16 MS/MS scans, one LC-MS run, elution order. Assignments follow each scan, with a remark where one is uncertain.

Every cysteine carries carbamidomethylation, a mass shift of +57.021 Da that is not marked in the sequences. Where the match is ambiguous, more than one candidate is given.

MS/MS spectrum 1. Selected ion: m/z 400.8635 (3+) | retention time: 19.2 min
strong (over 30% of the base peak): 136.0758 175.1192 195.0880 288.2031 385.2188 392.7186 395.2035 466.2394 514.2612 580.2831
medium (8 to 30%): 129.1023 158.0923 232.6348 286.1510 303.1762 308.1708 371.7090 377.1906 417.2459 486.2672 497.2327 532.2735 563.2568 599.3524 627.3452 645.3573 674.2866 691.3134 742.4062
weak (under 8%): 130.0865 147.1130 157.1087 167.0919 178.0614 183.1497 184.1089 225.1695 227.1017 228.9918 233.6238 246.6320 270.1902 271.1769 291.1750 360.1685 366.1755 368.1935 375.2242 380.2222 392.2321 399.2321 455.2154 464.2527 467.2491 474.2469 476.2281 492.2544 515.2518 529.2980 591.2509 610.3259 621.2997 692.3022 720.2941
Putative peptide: GHLSPENYQR
Reliability: 99%
Share of listed intensity explained: 40%; Stretches of unproven order: G1-H2
What each peak is: y1 = 175.1192 | y2 = 303.1762 | y3 = 466.2394 | y3^2+ = 233.6238 | y4 = 580.2831 | b2 = 195.0880 | b3 = 308.1708 | b4 = 395.2035 | b5 = 492.2544 | b5^2+ = 246.6320 | b6 = 621.2997 | y1-18 = 157.1087 | y1-17 = 158.0923 | y2-17 = 286.1510 | y4-17 = 563.2568 | y5-18 = 691.3134 | y5-17 = 692.3022 | b4-18 = 377.1906 | b5-18 = 474.2469 | a2 = 167.0919 | Y immonium = 136.0758

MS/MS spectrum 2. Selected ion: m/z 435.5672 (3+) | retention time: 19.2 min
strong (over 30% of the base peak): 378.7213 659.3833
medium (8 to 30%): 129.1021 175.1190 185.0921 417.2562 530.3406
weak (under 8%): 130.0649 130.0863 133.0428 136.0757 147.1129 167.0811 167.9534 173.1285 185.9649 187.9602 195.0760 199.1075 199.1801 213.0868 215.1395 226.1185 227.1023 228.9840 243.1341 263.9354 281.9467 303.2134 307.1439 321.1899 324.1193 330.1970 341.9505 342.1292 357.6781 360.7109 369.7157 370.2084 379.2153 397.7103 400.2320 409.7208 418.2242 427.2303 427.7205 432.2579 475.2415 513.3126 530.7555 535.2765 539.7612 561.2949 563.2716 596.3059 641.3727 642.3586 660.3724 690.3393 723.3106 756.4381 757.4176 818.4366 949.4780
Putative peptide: ILEMKEEERK
Reliability: 90%
Share of listed intensity explained: 14%; Stretches of unproven order: none
What each peak is: y1 = 147.1129 | y2 = 303.2134 | y3 = 432.2579 | y4 = 561.2949 | y5 = 690.3393 | y6 = 818.4366 | y6^2+ = 409.7208 | y7 = 949.4780 | y7^2+ = 475.2415 | y8^2+ = 539.7612 | y9^2+ = 596.3059 | y1-18 = 129.1021 | y1-17 = 130.0863 | y8-18^2+ = 530.7555 | a2 = 199.1801

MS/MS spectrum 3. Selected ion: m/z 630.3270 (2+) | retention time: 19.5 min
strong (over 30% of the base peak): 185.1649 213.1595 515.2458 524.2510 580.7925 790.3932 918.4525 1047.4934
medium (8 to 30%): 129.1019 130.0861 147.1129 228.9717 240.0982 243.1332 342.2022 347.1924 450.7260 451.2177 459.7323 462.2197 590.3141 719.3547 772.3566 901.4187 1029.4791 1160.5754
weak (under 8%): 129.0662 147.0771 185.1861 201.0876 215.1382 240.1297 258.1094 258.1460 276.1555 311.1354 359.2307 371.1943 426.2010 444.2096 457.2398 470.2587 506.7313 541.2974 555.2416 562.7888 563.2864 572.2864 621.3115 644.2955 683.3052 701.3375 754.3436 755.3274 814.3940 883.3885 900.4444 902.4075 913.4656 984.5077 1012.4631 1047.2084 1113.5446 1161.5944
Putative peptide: VLEQAEKDAEK
Reliability: 99%
Share of listed intensity explained: 85%; Stretches of unproven order: none
What each peak is: y1 = 147.1129 | y2 = 276.1555 | y3 = 347.1924 | y4 = 462.2197 | y5 = 590.3141 | y6 = 719.3547 | y7 = 790.3932 | y8 = 918.4525 | y8^2+ = 459.7323 | y9 = 1047.4934 | y9^2+ = 524.2510 | y10 = 1160.5754 | y10^2+ = 580.7925 | b2 = 213.1595 | b3 = 342.2022 | b4 = 470.2587 | b5 = 541.2974 | b8 = 913.4656 | b8^2+ = 457.2398 | b9 = 984.5077 | b10 = 1113.5446 | y1-18 = 129.1019 | y1-17 = 130.0861 | y2-18 = 258.1460 | y4-18 = 444.2096 | y8-18 = 900.4444 | y8-17 = 901.4187 | y8-18^2+ = 450.7260 | y8-17^2+ = 451.2177 | y9-18 = 1029.4791 | y9-18^2+ = 515.2458 | a2 = 185.1649 | AE internal = 201.0876 | LE-28 internal = 215.1382 | EQ-18 internal = 240.0982 | LE internal = 243.1332 | EQ internal = 258.1094 | LEQ internal = 371.1943

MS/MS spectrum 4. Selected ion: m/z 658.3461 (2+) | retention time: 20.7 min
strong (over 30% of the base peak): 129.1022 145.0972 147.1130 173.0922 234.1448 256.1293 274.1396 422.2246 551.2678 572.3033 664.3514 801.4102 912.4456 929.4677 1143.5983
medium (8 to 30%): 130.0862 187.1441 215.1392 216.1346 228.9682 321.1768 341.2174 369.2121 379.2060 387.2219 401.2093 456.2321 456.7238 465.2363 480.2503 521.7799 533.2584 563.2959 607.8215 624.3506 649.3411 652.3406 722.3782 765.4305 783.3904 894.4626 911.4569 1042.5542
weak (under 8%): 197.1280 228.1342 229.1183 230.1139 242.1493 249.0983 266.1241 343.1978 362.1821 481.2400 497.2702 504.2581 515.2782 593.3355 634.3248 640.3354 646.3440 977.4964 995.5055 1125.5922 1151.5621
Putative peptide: TATLQHIETSSK
Reliability: 99%
Share of listed intensity explained: 92%; Stretches of unproven order: none
What each peak is: y1 = 147.1130 | y2 = 234.1448 | y3 = 321.1768 | y4 = 422.2246 | y5 = 551.2678 | y6 = 664.3514 | y7 = 801.4102 | y7^2+ = 401.2093 | y8 = 929.4677 | y8^2+ = 465.2363 | y9 = 1042.5542 | y9^2+ = 521.7799 | y10 = 1143.5983 | y10^2+ = 572.3033 | y11^2+ = 607.8215 | b2 = 173.0922 | b3 = 274.1396 | b4 = 387.2219 | b5 = 515.2782 | b6 = 652.3406 | b7 = 765.4305 | b8 = 894.4626 | y1-18 = 129.1022 | y1-17 = 130.0862 | y2-18 = 216.1346 | y5-18 = 533.2584 | y6-18 = 646.3440 | y8-18 = 911.4569 | y8-17 = 912.4456 | y8-18^2+ = 456.2321 | y8-17^2+ = 456.7238 | y10-18 = 1125.5922 | y10-18^2+ = 563.2959 | b3-18 = 256.1293 | b4-18 = 369.2121 | b5-18 = 497.2702 | b6-18 = 634.3248 | b9-18 = 977.4964 | b11-18 = 1151.5621 | a2 = 145.0972 | a6 = 624.3506 | precursor-18^2+ = 649.3411 | TL-28 internal = 187.1441 | TL-18 internal = 197.1280 | TL internal = 215.1392 | LQ internal = 242.1493 | QH internal = 266.1241 | TLQ internal = 343.1978 | LQH internal = 379.2060 | HIET internal = 481.2400

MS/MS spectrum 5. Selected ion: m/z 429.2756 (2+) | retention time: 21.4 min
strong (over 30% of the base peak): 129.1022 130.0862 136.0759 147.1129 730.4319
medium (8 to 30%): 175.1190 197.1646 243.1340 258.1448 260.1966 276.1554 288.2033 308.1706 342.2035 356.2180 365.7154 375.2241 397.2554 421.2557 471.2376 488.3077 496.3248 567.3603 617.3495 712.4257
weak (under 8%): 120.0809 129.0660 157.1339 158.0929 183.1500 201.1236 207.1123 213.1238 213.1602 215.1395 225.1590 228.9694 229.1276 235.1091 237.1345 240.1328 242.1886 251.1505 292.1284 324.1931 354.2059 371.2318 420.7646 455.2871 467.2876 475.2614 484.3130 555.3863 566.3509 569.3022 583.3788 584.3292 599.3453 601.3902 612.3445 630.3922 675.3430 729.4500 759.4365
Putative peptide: KGAIIDIK
Reliability: 99%
Share of listed intensity explained: 34%; Stretches of unproven order: G2-A3
What each peak is: y1 = 147.1129 | y2 = 260.1966 | y3 = 375.2241 | y4 = 488.3077 | y5 = 601.3902 | y7 = 729.4500 | y1-18 = 129.1022 | y1-17 = 130.0862 | y2-18 = 242.1886 | y5-18 = 583.3788 | y7-17 = 712.4257 | b3-17 = 240.1328 | precursor-17^2+ = 420.7646 | IID internal = 342.2035 | IIDI internal = 455.2871

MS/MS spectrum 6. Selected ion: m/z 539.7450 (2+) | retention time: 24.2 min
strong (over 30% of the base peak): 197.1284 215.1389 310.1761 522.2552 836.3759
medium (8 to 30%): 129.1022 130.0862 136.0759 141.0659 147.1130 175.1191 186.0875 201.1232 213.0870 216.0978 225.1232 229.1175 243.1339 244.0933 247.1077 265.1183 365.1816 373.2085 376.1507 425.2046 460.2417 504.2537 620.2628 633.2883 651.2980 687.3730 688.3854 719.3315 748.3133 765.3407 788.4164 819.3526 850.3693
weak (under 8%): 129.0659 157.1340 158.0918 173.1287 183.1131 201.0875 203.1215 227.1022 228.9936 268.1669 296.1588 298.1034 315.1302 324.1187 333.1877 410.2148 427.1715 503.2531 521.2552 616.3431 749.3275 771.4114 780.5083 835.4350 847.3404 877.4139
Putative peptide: EVMVGDDTGR
Reliability: 90%
Share of listed intensity explained: 12%; Stretches of unproven order: E1-V2, G5-D7
What each peak is: y1 = 175.1191 | y3 = 333.1877 | y6 = 620.2628 | y7 = 719.3315 | y8 = 850.3693 | b2 = 229.1175 | b8 = 847.3404 | y1-17 = 158.0918 | a2 = 201.1232 | a8 = 819.3526

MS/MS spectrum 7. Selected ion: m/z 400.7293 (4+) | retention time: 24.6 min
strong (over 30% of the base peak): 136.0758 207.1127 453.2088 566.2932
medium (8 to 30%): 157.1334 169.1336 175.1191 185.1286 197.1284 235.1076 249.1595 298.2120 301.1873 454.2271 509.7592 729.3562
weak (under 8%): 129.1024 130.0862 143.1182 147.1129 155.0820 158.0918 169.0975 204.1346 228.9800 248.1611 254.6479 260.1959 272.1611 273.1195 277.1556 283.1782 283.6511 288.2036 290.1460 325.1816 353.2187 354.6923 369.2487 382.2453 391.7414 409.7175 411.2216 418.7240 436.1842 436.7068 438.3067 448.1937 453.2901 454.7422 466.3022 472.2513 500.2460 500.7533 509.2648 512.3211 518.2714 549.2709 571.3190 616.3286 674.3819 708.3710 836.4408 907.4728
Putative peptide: ALIAPVQAGAHVSHTK
Reliability: 99%
Share of listed intensity explained: 19%; Stretches of unproven order: A1-L2, G9-A10, S13-H14
What each peak is: y1 = 147.1129 | y2 = 248.1611 | y4 = 472.2513 | y4^3+ = 158.0918 | y5 = 571.3190 | y6 = 708.3710 | y6^2+ = 354.6923 | y8 = 836.4408 | y8^2+ = 418.7240 | y9 = 907.4728 | y10^2+ = 518.2714 | y12^2+ = 616.3286 | y12^3+ = 411.2216 | b2 = 185.1286 | b3 = 298.2120 | b4 = 369.2487 | b5 = 466.3022 | y1-18 = 129.1024 | y1-17 = 130.0862 | y5-18^2+ = 277.1556 | y8-18^2+ = 409.7175 | y10-18^2+ = 509.2648 | y10-17^2+ = 509.7592 | a2 = 157.1334 | a5 = 438.3067

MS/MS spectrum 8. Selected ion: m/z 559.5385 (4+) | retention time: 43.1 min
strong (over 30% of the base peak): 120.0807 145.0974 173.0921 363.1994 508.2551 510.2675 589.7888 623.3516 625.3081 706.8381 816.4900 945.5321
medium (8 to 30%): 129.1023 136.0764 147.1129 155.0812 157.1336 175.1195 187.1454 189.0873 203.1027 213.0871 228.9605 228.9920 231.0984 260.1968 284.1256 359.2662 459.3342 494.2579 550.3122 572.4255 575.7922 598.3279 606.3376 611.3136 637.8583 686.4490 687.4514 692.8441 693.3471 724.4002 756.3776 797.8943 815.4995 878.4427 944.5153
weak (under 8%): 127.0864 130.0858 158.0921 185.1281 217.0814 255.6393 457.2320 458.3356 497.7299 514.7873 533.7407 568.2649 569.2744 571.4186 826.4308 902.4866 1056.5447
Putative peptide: ALAHNVGGTGHYAYVTLFSTR
Reliability: 99%
Share of listed intensity explained: 46%; Stretches of unproven order: A1-L2, A3-V6, G7-G10, S19-T20
What each peak is: y1 = 175.1195 | y3 = 363.1994 | y4 = 510.2675 | y4^2+ = 255.6393 | y5 = 623.3516 | y6 = 724.4002 | b2 = 185.1281 | b6 = 606.3376 | b10 = 878.4427 | b11^2+ = 508.2551 | b12^2+ = 589.7888 | b13^2+ = 625.3081 | b14^2+ = 706.8381 | b15^2+ = 756.3776 | y1-17 = 158.0921 | b16-18^2+ = 797.8943 | a2 = 157.1336 | ST internal = 189.0873 | F immonium = 120.0807 | Y immonium = 136.0764

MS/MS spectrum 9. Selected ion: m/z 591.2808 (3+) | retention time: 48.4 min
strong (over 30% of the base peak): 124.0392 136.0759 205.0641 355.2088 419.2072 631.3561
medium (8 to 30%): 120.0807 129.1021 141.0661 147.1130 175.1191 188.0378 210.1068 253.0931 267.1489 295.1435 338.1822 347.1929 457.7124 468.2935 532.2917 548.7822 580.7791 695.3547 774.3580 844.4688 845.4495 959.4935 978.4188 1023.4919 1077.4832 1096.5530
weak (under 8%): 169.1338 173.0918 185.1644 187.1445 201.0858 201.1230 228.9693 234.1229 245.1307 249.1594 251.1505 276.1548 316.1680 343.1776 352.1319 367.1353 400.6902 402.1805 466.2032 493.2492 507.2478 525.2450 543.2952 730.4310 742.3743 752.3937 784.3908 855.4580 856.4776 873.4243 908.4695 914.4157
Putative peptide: GM[Oxidation]FFIHDNVYIPM[Oxidation]R
Reliability: 99%
Share of listed intensity explained: 60%; Stretches of unproven order: G1-M2, F4-I5, P12-M13
What each peak is: y1 = 175.1191 | y3 = 419.2072 | y3^2+ = 210.1068 | y4 = 532.2917 | y5 = 695.3547 | y7 = 908.4695 | y8 = 1023.4919 | y9^2+ = 580.7791 | y12^2+ = 784.3908 | b2 = 205.0641 | b3 = 352.1319 | b8 = 978.4188 | b9 = 1077.4832 | y3-64 = 355.2088 | y3-17 = 402.1805 | y4-64 = 468.2935 | y5-64 = 631.3561 | y7-64 = 844.4688 | y8-64 = 959.4935 | y9-64 = 1096.5530 | y9-64^2+ = 548.7822 | y12-64^2+ = 752.3937 | b2-64 = 141.0661 | b8-64 = 914.4157 | HDN internal = 367.1353 | HDNV internal = 466.2032 | F immonium = 120.0807 | Y immonium = 136.0759

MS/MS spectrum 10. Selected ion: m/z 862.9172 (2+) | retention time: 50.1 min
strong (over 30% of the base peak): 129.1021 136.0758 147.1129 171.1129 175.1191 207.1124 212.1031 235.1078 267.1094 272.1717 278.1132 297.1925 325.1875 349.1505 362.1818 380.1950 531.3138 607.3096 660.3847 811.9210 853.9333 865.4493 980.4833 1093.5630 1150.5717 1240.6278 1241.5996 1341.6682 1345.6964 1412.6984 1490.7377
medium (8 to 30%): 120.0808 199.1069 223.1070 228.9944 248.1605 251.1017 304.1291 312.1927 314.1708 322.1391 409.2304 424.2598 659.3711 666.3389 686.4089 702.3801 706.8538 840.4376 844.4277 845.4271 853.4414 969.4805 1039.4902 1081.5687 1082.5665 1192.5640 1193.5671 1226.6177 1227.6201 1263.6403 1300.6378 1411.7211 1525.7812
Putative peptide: AYSYFLDYNGLRDK
Reliability: 99%
Share of listed intensity explained: 27%; Stretches of unproven order: A1-Y2, N9-D13
What each peak is: y1 = 147.1129 | y6 = 702.3801 | y7 = 865.4493 | y8 = 980.4833 | y9 = 1093.5630 | y10 = 1240.6278 | y12 = 1490.7377 | b2 = 235.1078 | b3 = 322.1391 | y1-18 = 129.1021 | b3-18 = 304.1291 | a2 = 207.1124 | F immonium = 120.0808 | Y immonium = 136.0758

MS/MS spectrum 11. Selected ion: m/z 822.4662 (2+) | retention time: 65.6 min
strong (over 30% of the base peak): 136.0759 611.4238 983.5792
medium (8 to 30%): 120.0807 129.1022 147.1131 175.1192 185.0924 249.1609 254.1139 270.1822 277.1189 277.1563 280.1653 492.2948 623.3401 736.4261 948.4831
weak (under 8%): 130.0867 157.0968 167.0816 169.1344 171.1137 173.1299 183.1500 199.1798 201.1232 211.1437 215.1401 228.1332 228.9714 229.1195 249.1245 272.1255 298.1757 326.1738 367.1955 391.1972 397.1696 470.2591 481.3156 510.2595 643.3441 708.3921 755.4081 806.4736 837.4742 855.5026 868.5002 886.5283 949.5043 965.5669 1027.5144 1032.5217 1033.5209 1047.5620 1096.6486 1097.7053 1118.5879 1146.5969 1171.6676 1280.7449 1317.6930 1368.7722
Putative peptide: LYSPSIPPSDLLLTK
Reliability: 90%
Share of listed intensity explained: 43%; Stretches of unproven order: L1-Y2, P4-S5, P8-T14
What each peak is: y1 = 147.1131 | y8 = 886.5283 | y9 = 983.5792 | y9^2+ = 492.2948 | y10 = 1096.6486 | y12 = 1280.7449 | b2 = 277.1563 | y1-18 = 129.1022 | y1-17 = 130.0867 | y8-18 = 868.5002 | y9-18 = 965.5669 | b6-18 = 643.3441 | a2 = 249.1609 | SPS-18 internal = 254.1139 | SPS internal = 272.1255 | PSI-18 internal = 280.1653 | PSI internal = 298.1757 | PPSD internal = 397.1696 | PPSDL internal = 510.2595 | PPSDLL internal = 623.3401 | Y immonium = 136.0759

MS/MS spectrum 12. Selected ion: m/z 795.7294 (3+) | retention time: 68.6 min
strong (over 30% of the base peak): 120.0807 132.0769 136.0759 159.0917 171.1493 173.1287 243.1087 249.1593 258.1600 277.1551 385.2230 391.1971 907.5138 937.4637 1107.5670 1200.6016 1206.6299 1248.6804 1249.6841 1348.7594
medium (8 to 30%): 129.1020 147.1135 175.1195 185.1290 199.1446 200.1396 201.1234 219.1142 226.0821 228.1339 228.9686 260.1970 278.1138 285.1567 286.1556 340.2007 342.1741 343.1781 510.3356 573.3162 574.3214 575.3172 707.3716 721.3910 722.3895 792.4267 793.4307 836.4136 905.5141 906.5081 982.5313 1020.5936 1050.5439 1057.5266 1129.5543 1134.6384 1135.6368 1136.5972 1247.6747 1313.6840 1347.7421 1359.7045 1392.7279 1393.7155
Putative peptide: TVFAFAQDFTSIGGTLGETHASK
Reliability: 60%
What each peak is: y1 = 147.1135 | y11 = 1057.5266 | b2 = 201.1234 | y1-18 = 129.1020 | a2 = 173.1287 | F immonium = 120.0807

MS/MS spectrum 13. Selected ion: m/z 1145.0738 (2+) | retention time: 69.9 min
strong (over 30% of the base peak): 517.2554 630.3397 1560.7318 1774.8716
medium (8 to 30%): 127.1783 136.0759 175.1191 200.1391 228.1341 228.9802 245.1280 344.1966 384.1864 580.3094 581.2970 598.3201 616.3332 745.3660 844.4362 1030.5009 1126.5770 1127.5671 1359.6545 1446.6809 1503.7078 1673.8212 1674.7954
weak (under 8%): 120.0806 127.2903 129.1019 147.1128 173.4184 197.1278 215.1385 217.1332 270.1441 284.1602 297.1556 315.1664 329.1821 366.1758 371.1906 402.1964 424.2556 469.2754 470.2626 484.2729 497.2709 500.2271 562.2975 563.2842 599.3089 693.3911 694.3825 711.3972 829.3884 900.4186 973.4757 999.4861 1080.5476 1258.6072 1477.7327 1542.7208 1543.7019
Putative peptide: NLSSLTIGGSTDLGEVDIPMNR
Reliability: 99%
Share of listed intensity explained: 71%; Stretches of unproven order: N1-L2, D12-L13, P19-N21
What each peak is: y1 = 175.1191 | y4 = 517.2554 | y5 = 630.3397 | y6 = 745.3660 | y7 = 844.4362 | y8 = 973.4757 | y9 = 1030.5009 | y11 = 1258.6072 | y12 = 1359.6545 | y13 = 1446.6809 | y14 = 1503.7078 | y15 = 1560.7318 | y16 = 1673.8212 | y17 = 1774.8716 | b2 = 228.1341 | b3 = 315.1664 | b4 = 402.1964 | b6 = 616.3332 | y4-17 = 500.2271 | y15-18 = 1542.7208 | y15-17 = 1543.7019 | b3-18 = 297.1556 | b4-18 = 384.1864 | b5-18 = 497.2709 | b6-18 = 598.3201 | b6-17 = 599.3089 | b7-18 = 711.3972 | a2 = 200.1391 | LT-18 internal = 197.1278 | LT internal = 215.1385 | TIGG internal = 329.1821

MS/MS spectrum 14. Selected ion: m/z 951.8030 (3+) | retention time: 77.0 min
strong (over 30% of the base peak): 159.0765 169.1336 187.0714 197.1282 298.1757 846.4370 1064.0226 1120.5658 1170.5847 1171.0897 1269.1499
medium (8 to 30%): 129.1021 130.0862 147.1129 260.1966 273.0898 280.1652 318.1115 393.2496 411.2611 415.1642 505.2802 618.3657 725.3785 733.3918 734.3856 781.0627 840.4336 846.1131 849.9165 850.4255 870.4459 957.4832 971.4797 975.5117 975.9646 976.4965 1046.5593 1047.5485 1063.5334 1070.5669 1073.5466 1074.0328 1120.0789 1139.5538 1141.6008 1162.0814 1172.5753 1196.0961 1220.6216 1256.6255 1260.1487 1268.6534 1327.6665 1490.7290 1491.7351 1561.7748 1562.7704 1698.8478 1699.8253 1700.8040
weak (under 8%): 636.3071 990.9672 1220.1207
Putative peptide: DAMPVTLGQELHAYADALSHDLNMLK
Reliability: 99%
Share of listed intensity explained: 49%; Stretches of unproven order: D1-A2, T6-L11, N23-M24
What each peak is: y1 = 147.1129 | y2 = 260.1966 | y4 = 505.2802 | y5 = 618.3657 | y6 = 733.3918 | y7 = 870.4459 | y8 = 957.4832 | y9 = 1070.5669 | y10 = 1141.6008 | y11 = 1256.6255 | y12 = 1327.6665 | y13 = 1490.7290 | y14 = 1561.7748 | y15^2+ = 849.9165 | y21^2+ = 1170.5847 | y22^2+ = 1220.1207 | y23^2+ = 1268.6534 | b2 = 187.0714 | b3 = 318.1115 | b4 = 415.1642 | y1-18 = 129.1021 | y1-17 = 130.0862 | y21-17^2+ = 1162.0814 | a2 = 159.0765 | PVT-18 internal = 280.1652 | PVT internal = 298.1757 | PVTL internal = 411.2611 | y15^2+ isotope = 850.4255 | y21^2+ isotope = 1171.0897 | y13 isotope = 1491.7351 | y14 isotope = 1562.7704

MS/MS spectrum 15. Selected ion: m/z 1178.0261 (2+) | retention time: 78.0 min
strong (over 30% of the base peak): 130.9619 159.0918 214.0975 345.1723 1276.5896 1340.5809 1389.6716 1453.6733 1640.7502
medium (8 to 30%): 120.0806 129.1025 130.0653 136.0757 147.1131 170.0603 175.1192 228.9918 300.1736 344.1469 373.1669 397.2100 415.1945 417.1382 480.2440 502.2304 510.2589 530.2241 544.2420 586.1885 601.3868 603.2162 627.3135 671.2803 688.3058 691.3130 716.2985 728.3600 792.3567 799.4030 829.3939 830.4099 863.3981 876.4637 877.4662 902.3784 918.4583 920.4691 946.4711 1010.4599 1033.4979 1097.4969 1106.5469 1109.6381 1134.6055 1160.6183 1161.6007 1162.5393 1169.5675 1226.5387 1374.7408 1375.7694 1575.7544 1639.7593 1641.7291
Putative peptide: WWDDLWLNESFATFM[Oxidation]SYK
Reliability: 99%
Share of listed intensity explained: 66%; Stretches of unproven order: S16-Y17
What each peak is: y1 = 147.1131 | y3 = 397.2100 | y4 = 544.2420 | y5 = 691.3130 | y6 = 792.3567 | y7 = 863.3981 | y8 = 1010.4599 | y9 = 1097.4969 | y10 = 1226.5387 | y11 = 1340.5809 | y12 = 1453.6733 | y13 = 1639.7593 | b2 = 373.1669 | b4 = 603.2162 | b5 = 716.2985 | b6 = 902.3784 | y1-18 = 129.1025 | y4-64 = 480.2440 | y5-64 = 627.3135 | y6-64 = 728.3600 | y7-64 = 799.4030 | y8-64 = 946.4711 | y9-64 = 1033.4979 | y10-64 = 1162.5393 | y11-64 = 1276.5896 | y12-64 = 1389.6716 | y13-64 = 1575.7544 | a2 = 345.1723 | a5 = 688.3058 | DDL internal = 344.1469 | DLW internal = 415.1945 | WDD internal = 417.1382 | WDDL internal = 530.2241 | F immonium = 120.0806 | Y immonium = 136.0757 | W immonium = 159.0918 | y13 isotope = 1640.7502

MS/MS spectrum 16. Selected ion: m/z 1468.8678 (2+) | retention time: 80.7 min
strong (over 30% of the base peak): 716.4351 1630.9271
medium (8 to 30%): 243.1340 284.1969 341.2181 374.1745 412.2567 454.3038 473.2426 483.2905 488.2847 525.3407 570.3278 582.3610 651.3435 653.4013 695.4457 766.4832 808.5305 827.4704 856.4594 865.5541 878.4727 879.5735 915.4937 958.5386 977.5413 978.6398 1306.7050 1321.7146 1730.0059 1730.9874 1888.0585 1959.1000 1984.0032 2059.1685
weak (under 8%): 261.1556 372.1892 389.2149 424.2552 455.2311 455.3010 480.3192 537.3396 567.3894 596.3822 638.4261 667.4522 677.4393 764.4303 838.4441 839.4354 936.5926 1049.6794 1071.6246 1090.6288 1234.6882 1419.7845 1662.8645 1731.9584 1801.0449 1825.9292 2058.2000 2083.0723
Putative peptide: GILIGIGALAVASAVPVISYLNQPPVYIK
Reliability: 99%
Share of listed intensity explained: 51%; Stretches of unproven order: G1-L3, I4-G5, G7-A8, P16-I18, N22-Q23, P24-K29
What each peak is: y6 = 716.4351 | y8 = 958.5386 | y9 = 1071.6246 | y10 = 1234.6882 | y11 = 1321.7146 | y14 = 1630.9271 | y15 = 1730.0059 | y16 = 1801.0449 | y17 = 1888.0585 | y18 = 1959.1000 | y19 = 2058.2000 | b3 = 284.1969 | b5 = 454.3038 | b6 = 567.3894 | b8 = 695.4457 | b9 = 808.5305 | b10 = 879.5735 | b11 = 978.6398 | b12 = 1049.6794 | y7-17 = 827.4704 | b8-18 = 677.4393 | a8 = 667.4522 | IGIG internal = 341.2181 | PPVYI internal = 570.3278

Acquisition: Sample details: organism: Metallosphaera javensis and Candidatus Micrarchaeota ARM-1; material: whole cells; treatment: co-culture with symbiont ARM-1. Proteins were cut into peptides with trypsin. MS2 spectra: HCD, acquired on Orbitrap Exploris 480.